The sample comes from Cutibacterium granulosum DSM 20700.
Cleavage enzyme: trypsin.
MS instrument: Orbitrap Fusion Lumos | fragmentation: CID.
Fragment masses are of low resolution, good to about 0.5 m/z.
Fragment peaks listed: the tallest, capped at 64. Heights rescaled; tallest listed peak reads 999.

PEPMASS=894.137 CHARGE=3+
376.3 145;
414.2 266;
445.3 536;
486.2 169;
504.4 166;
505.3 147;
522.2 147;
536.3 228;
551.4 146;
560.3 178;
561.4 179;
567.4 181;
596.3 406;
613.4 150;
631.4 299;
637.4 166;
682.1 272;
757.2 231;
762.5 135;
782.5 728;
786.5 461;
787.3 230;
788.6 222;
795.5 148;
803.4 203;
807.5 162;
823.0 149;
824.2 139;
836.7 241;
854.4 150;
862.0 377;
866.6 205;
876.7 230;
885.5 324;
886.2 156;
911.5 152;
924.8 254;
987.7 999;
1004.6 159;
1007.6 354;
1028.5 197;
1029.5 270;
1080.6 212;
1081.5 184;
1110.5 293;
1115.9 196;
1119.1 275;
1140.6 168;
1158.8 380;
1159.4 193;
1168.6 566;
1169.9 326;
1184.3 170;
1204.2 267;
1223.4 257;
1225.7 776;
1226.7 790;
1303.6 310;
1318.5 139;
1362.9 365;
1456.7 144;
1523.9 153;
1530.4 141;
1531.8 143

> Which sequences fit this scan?
EFSSAGKPLGAIC[Carbamidomethyl]HGPWVLIDAGVAK (confidence 0.99)

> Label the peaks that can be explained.
* 987.7 = y19++
* 1225.7 = y12
* 1168.6 = y11
* 445.3 = y5
* 786.5 = y8
* 1158.8 = b12
* 1362.9 = y13
* 885.5 = y9
* 682.1 = y13++
* 757.2 = b15++
* 787.3 = y8 iso1
* 536.3 = y10++
* 1080.6 = y21++
* 1028.5 = b11-NH3
* 1115.9 = y22++
* 1159.4 = y23++
* 560.3 = y6
* 486.2 = b14+++
* 1140.6 = b12-H2O
* 1004.6 = b19++
* 613.4 = y12++
* 854.4 = y16++
* 522.2 = b5
* 1318.5 = b13

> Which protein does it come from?
Glutamine amidotransferase (L860_10005, A0A9X5LS40), residues 97 to 122 (shared; other genes: 2).

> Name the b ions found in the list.
b5, b12, b13, b14, b15 and b19.

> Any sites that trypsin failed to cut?
None present.